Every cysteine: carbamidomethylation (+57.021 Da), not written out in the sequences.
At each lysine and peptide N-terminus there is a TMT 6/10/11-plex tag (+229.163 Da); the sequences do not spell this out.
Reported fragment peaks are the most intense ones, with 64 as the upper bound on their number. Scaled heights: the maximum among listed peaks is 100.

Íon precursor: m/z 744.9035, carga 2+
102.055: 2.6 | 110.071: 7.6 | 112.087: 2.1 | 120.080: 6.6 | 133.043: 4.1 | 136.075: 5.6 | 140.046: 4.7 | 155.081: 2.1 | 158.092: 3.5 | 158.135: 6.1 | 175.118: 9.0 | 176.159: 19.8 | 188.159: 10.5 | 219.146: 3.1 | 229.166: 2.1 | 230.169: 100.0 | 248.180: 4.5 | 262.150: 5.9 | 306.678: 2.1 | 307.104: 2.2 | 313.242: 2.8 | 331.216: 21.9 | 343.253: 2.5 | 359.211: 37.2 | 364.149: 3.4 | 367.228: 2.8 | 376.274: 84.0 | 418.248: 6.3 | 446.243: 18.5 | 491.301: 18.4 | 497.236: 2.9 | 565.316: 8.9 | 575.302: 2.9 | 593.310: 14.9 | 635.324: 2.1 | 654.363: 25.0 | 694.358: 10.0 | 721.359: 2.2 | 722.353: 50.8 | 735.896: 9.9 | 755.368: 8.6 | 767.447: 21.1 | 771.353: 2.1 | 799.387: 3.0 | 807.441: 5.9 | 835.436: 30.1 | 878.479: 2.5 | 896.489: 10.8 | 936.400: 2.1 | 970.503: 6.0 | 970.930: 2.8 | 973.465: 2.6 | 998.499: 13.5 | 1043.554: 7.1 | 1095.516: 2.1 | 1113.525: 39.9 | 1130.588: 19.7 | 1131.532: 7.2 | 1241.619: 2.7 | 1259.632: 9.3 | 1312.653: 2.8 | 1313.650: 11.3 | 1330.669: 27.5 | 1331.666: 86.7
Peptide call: ESFELYDK
Chance of being right: 99%
Mods: only the fixed ones
Molecular formula: C63[13C]8H107N11[15N]2O21
Share of listed intensity explained: 68%
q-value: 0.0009
Source protein: EF-hand domain-containing protein (NEMVEDRAFT_v1g189473, A7SG62)
Residues: 15-22
Species: Nematostella vectensis
Precursor neutral mass: 1487.792 Da
Order not fixed by the main ion series: none
Interpreted peaks:
102.055,immonium E
120.080,immonium F
136.075,immonium Y
230.169,whole tag
331.216,a1+
359.211,b1+
364.149,SFE internal
376.274,y1+
418.248,a2+
446.243,b2+
491.301,y2+
565.316,a3+
575.302,b3-H2O+
593.310,b3+
654.363,y3+
694.358,a4+
722.353,b4+
735.896,prec-H2O++
767.447,y4+
807.441,a5+
835.436,b5+
878.479,y5-H2O+
896.489,y5+
970.503,a6+
998.499,b6+
1043.554,y6+
1095.516,b7-H2O+
1113.525,b7+
1130.588,y7+

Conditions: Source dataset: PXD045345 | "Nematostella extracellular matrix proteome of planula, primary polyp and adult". Sample organism: Nematostella vectensis. Sample details: material: decellularized mesoglea (extracellular matrix). The sample was digested using trypsin. Recorded on Q Exactive.